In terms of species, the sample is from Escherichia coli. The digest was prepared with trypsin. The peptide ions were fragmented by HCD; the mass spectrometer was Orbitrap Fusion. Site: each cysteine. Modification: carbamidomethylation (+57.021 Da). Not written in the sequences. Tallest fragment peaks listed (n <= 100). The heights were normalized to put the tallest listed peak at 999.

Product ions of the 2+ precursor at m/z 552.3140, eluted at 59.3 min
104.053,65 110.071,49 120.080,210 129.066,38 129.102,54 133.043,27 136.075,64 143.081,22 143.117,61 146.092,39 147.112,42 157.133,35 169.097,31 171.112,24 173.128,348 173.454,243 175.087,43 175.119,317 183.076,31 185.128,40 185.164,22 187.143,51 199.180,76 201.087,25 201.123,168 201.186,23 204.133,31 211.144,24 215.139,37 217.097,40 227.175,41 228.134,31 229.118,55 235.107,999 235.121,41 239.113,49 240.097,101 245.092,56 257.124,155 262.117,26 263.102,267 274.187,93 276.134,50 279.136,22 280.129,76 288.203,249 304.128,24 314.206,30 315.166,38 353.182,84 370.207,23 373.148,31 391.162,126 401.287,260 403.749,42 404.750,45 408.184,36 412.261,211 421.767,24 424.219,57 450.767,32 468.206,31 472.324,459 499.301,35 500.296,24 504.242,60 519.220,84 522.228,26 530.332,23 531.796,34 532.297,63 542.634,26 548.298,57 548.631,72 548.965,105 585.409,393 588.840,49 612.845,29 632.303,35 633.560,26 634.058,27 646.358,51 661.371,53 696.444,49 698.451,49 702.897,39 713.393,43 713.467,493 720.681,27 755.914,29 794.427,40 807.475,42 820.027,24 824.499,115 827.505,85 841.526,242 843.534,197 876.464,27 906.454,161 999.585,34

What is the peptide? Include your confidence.
DFQQLALIR
Est. probability: 0.99

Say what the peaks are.
120.080 is immonium F; 157.133 is int(LA-28); 175.119 is y1; 185.128 is int(LA); 199.180 is int(LI-28); 227.175 is int(LI); 235.107 is a2; 245.092 is b2-18; 257.124 is int(QQ); 263.102 is b2; 276.134 is int(FQ); 288.203 is y2; 370.207 is int(QQL); 373.148 is b3-18; 391.162 is b3; 401.287 is y3; 472.324 is y4; 519.220 is b4; 585.409 is y5; 632.303 is b5; 696.444 is y6-17; 713.467 is y6; 824.499 is y7-17; 841.526 is y7

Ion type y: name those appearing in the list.
y1, y2, y3, y4, y5, y6 and y7.